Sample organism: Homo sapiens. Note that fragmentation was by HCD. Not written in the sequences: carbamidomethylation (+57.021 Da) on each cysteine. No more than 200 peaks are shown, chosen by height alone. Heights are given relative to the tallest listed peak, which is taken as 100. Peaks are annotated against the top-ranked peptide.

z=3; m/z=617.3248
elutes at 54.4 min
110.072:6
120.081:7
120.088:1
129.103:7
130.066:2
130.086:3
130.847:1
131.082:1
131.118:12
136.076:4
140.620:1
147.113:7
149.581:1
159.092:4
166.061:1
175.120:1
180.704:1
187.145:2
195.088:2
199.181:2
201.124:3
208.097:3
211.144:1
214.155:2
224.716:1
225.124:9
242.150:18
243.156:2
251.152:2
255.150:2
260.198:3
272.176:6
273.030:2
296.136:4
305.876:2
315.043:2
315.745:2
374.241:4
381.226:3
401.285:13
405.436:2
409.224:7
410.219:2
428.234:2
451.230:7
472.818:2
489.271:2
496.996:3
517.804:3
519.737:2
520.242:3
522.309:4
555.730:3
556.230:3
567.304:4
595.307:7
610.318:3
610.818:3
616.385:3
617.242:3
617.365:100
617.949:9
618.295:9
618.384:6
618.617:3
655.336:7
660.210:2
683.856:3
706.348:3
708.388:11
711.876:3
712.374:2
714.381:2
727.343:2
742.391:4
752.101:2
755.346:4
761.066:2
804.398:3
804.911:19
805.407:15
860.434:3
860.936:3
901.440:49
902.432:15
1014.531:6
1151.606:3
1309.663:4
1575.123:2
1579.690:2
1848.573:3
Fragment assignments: Imm-H at 110.072; y1-H2O at 129.103; y1-NH3 at 130.086; y1 at 147.113; Imm-W at 159.092; int. GH at 195.088; int. LP at 211.144; a2 at 214.155; b2-NH3 at 225.124; b2 at 242.150; b2 M+1 at 243.156; int. HL at 251.152; y2 at 260.198; int. TGH at 296.136; y3 at 374.241; int. LTGH at 409.224; b3-H2O at 410.219; b3 at 428.234; y7^2+ at 451.230; y4 at 489.271; y9-H2O^2+ at 567.304; y11^2+ at 655.336; y12^2+ at 711.876; y12^2+ M+1 at 712.374; y6 at 804.398; y13^2+ at 804.911; y13^2+ M+1 at 805.407; y14-NH3^2+ at 860.434; y14-NH3^2+ M+1 at 860.936; y7 at 901.440; y8 at 1014.531; y9 at 1151.606; y11 at 1309.663
Proposed peptides:
  IQWLTGHLPWEDNLK (prob. 99%)
Modifications: none
Formula: C87H128N22O23
Monoisotopic mass: 1848.9523 Da
Matched intensity: 41%
Species: Homo sapiens
Order not shown by the fragments: I1-Q2, T5-G6, W10-E11